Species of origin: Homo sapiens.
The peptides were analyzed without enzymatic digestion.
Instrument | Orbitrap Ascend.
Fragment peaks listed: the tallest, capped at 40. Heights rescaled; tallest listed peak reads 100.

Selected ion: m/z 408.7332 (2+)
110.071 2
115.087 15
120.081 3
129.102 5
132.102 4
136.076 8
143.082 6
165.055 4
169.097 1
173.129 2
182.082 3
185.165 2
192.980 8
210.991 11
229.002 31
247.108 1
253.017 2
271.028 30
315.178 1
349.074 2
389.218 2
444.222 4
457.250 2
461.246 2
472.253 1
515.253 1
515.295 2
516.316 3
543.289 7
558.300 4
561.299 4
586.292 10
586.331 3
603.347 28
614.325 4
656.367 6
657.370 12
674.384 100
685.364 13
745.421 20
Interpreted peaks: 132.102 = y1 +L, 516.316 = y4 +REV, 603.347 = y5 +S, 674.384 = y6 +A, 745.421 = y7 +A, 143.082 = b2 +AA, 457.250 = b5 +ASR, 586.292 = b6 +E, 685.364 = b7 +V, 656.367 = y6-H2O, 115.087 = a2, 558.300 = a6, 657.370 = a7, 315.178 = internal ASR, 444.222 = internal ASRE, 472.253 = internal SREV
Potential peptides: {"AAASREVL": "99%"}
Molecular formula: C34H61N11O12 | Monoisotopic mass: 815.4501 Da | Mass error: +2.1 ppm | Matched intensity: 62% | Bonds covered: 7 of 7 | Species: Homo sapiens